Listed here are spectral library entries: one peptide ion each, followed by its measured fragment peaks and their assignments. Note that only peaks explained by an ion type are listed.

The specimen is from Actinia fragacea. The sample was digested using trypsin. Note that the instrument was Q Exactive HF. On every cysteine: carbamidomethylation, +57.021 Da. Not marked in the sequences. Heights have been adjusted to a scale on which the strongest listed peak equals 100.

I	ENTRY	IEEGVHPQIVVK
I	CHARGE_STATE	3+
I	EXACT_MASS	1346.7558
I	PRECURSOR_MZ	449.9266
(110.071 100%) immonium H
(147.112 87%) y_1
(129.102 58%) y_1-H2O
(683.442 51%) y_6
(215.138 49%) a_2
(130.086 40%) y_1-NH3
(101.071 34%) immonium Q
(246.180 30%) y_2
(617.839 22%) y_11²⁺
(243.133 21%) b_2
(410.753 17%) y_7²⁺
(102.055 16%) immonium E
(890.433 16%) b_8
(820.497 14%) y_7
(173.128 13%) y_3²⁺
(438.268 13%) PQIV internal
(339.201 13%) PQI internal
(608.833 11%) y_11-H2O²⁺
(544.313 11%) y_10-H2O²⁺
(872.418 10%) b_8-H2O
(553.317 10%) y_10²⁺
(488.798 10%) y_9²⁺
P(correct): 0.99

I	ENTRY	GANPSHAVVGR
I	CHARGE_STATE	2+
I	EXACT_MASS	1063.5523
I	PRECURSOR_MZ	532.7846
(822.453 100%) y_8
(129.102 99%) VG-CO internal
(411.730 96%) y_8²⁺
(110.071 74%) immonium H
(501.312 69%) y_5
(129.065 61%) b_2
(638.370 60%) y_6
(175.118 59%) y_1
(319.688 56%) y_6²⁺
(725.401 45%) y_7
(101.071 41%) a_2
(270.180 31%) AVV internal
(430.275 29%) y_4
(243.108 28%) b_3
(468.753 26%) y_9²⁺
(363.204 20%) y_7²⁺
(402.725 18%) y_8-H2O²⁺
(157.096 17%) VG internal
(158.092 17%) y_1-NH3
(232.140 17%) y_2
(185.091 16%) PS internal
(331.207 14%) y_3
(171.112 14%) AV internal
P(correct): 0.99

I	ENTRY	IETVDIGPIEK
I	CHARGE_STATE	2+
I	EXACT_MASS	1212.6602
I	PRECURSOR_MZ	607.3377
(215.138 100%) a_2
(243.133 74%) b_2
(543.312 71%) y_5
(129.102 64%) y_1-H2O
(971.536 63%) y_9
(147.112 62%) y_1
(771.421 61%) y_7
(656.394 42%) y_6
(486.290 35%) y_4
(130.086 27%) y_1-NH3
(870.490 26%) y_8
(326.170 24%) b_3-H2O
(102.055 24%) immonium E
(258.144 22%) y_2-H2O
(276.154 19%) y_2
(397.206 16%) GPIE internal
P(correct): 0.99

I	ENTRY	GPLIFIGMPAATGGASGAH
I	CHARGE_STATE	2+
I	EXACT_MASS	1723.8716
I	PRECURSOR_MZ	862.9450
(896.417 100%) y_11
(268.164 72%) b_3
(1084.479 62%) y_13
(155.081 32%) b_2
(353.253 30%) a_4
(1197.562 29%) y_14
(1344.629 28%) y_15
(500.320 26%) a_5
(528.315 21%) b_5
(657.292 20%) y_8
(556.245 19%) y_7
(381.248 18%) b_4
(240.170 18%) a_3
(1027.453 17%) y_12
(728.328 15%) y_9
(156.076 14%) y_1
(613.405 13%) a_6
(244.128 13%) AAT internal
(211.143 13%) PL internal
(183.148 12%) PL-CO internal
(371.166 12%) y_4
(878.405 10%) y_11-H2O
(261.158 10%) IF internal
(499.223 9%) y_6
(127.086 9%) a_2
(641.399 8%) b_6
(169.096 7%) PA internal
(302.150 6%) IGM internal
(284.134 6%) y_3
(799.365 6%) y_10
(120.081 6%) immonium F
(324.227 6%) PLI internal
(318.180 5%) FIG internal
(442.203 4%) y_5
(829.459 4%) b_8
(1066.461 4%) y_13-H2O
(250.154 4%) b_3-H2O
P(correct): 0.99

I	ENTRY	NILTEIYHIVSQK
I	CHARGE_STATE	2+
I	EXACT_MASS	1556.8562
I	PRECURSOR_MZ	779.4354
(200.138 100%) a_2
(228.133 61%) b_2
(1217.646 46%) y_10
(1330.732 40%) y_11
(874.473 24%) y_7
(1116.599 20%) y_9
(341.217 20%) b_3
(711.411 18%) y_6
(362.201 16%) y_3
(987.557 16%) y_8
(461.270 15%) y_4
(665.868 13%) y_11²⁺
(609.327 9%) y_10²⁺
(574.354 9%) y_5
(147.112 7%) y_1
(424.253 7%) b_4-H2O
(129.102 7%) y_1-H2O
(215.138 6%) LT internal
(442.263 6%) b_4
(326.169 6%) LTE-H2O internal
(414.212 6%) IYH internal
(553.297 5%) b_5-H2O
(344.179 4%) LTE internal
(984.507 4%) b_8
(1098.590 4%) y_9-H2O
(656.863 4%) y_11-H2O²⁺
(1097.591 4%) b_9
(130.086 4%) y_1-NH3
(136.075 4%) immonium Y
(1312.716 4%) y_11-H2O
(197.127 4%) LT-H2O internal
(1196.660 4%) b_10
(571.306 4%) b_5
(258.144 4%) y_2-NH3
(216.097 3%) SQ internal
(770.921 3%) precursor-NH3²⁺
(684.388 3%) b_6
(110.071 3%) immonium H
(350.217 2%) HIV internal
(543.252 2%) EIYH internal
(1200.621 2%) y_10-NH3
(558.801 2%) y_9²⁺
(513.279 2%) YHIV internal
(1199.636 2%) y_10-H2O
P(correct): 0.99